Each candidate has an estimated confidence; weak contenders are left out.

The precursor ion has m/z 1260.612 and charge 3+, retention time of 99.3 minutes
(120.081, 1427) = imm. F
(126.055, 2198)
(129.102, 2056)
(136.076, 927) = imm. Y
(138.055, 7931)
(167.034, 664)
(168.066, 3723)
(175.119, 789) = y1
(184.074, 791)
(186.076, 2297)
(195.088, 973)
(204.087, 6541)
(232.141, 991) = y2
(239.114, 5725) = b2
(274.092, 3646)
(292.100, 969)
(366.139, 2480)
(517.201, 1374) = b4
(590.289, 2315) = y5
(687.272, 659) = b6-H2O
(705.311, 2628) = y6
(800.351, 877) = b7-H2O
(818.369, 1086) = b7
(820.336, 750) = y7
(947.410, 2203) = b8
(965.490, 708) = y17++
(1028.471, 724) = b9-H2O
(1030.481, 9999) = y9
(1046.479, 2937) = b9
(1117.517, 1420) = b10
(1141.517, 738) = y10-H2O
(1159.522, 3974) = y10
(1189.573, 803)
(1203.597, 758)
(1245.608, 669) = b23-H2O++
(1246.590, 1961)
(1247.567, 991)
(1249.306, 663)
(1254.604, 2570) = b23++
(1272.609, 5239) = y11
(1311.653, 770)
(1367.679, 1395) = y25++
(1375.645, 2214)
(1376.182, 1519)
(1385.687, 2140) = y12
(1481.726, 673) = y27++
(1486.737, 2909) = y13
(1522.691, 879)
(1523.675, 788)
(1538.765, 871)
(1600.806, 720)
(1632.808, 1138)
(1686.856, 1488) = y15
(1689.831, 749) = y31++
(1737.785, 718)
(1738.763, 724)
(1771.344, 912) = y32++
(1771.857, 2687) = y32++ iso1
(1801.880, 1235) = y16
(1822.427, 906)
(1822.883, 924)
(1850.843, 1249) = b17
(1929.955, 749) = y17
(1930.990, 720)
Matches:
* HTYDTSLEVAEEFGSAIKDSLTILEPIDDTQEGR: very strong, 99%
Modified residues: none | Elemental formula: C163H255N41O62 | Backbone bonds with an ion: 20 of 33 | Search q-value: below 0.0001 | Protein's organism: Dicentrarchus labrax | Observed mass: 3778.814 Da

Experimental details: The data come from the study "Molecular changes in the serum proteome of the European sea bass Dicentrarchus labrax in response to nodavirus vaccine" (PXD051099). The sample was taken from Dicentrarchus labrax. The sample: material: blood serum. Digestion protease: trypsin. Source instrument: Orbitrap Exploris 480.